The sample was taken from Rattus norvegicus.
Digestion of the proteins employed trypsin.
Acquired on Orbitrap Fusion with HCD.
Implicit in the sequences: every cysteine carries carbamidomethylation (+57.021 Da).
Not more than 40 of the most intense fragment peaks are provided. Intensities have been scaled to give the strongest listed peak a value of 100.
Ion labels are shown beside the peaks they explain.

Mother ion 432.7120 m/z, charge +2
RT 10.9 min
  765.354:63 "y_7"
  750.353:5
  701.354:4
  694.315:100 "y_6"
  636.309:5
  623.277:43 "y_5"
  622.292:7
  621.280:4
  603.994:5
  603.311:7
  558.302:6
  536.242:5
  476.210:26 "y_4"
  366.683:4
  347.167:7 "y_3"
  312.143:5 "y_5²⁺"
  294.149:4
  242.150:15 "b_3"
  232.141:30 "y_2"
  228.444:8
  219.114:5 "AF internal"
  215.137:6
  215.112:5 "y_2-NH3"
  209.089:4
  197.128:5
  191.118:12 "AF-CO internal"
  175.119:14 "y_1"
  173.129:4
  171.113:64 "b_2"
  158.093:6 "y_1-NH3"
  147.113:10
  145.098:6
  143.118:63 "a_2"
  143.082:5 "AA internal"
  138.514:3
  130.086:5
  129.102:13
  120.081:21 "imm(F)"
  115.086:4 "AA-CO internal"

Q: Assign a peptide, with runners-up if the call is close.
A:
- VAAFEDGR (0.99)

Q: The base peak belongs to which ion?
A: m/z 694.315 is due to y_6, that is, the last 6 residues (AFEDGR), charge 1+.

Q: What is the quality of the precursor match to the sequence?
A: The mass error is -5.0 ppm, as the calculated m/z is 432.7141.

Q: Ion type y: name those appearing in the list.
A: y1, y2, y3, y4, y5, y6 and y7.

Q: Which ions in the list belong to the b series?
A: b2 and b3.